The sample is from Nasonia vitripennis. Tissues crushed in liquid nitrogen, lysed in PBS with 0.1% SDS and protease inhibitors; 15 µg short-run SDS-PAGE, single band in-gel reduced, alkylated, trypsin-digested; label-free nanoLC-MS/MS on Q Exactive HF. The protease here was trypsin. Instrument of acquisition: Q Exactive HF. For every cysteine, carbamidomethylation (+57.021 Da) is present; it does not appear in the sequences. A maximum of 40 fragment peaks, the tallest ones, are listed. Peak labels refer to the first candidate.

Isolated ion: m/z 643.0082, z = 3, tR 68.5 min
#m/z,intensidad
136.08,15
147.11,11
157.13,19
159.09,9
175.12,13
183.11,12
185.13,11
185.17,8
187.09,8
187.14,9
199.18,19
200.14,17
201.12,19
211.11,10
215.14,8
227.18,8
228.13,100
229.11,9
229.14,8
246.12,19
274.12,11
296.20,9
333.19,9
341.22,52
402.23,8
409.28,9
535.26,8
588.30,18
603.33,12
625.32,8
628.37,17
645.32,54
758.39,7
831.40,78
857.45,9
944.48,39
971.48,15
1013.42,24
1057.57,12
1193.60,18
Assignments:
y1 +K	147.11
y6	628.37
y9 +NND	971.48
b2 +LI	227.18
b7	758.39
b8 +V	857.45
a2	199.18
Candidate sequences: {"LICSVANVVNNDPIVGDK": 0.90}
Mods: only the fixed ones
Error: +7.6 ppm
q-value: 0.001
Species: Nasonia vitripennis